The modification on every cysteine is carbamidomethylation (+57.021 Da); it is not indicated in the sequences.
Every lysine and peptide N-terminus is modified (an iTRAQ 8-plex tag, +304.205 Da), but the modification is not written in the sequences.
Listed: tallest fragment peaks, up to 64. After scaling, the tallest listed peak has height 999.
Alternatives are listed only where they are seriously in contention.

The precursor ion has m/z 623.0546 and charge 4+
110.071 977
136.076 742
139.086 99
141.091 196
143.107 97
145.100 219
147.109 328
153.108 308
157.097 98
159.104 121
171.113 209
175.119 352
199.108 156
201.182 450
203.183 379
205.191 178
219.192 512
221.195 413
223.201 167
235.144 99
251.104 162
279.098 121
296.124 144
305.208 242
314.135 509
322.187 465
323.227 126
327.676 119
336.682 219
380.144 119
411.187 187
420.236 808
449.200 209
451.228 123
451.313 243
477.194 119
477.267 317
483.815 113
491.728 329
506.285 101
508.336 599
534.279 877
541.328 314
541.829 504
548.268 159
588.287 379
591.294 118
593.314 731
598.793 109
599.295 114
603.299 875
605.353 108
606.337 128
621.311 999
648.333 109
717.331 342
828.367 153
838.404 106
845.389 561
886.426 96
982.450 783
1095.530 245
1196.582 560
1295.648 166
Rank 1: DGGSPPTDYVTLHQEHEFR, probability 0.99
Mods: only the fixed ones
Mass error: -1.3 ppm
Bond coverage: 15 of 18
Peak identities: imm. H 110.07, imm. Y 136.08, internal PT-CO 171.11, y1+ 175.12, internal PT 199.11, internal DY-CO 251.10, internal DY 279.10, internal PTD-H2O 296.12, internal PTD 314.14, y2+ 322.19, internal TDY 380.14, internal PPTD 411.19, b1+ 420.24, y3+ 451.23, internal PTDY 477.19, b2+ 477.27, y7++ 491.73, a3+ 506.29, b3+ 534.28, y8++ 548.27, y4+ 588.29, y9++ 598.79, y9++ M+1 599.30, b4-H2O+ 603.30, b4+ 621.31, y10++ 648.33, y5+ 717.33, y6-NH3+ 828.37, y6+ 845.39, y14++ 886.43, y7+ 982.45, y8+ 1095.53, y9+ 1196.58, y10+ 1295.65

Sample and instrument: Species of origin: Capra hircus. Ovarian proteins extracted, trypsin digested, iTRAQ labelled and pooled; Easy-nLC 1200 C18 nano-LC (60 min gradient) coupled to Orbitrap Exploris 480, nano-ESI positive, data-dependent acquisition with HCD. Experimental condition: strain: Anhui white goat; material: ovary; itraq mix: prepubertal and pubertal ovaries. Protease for the digest: trypsin.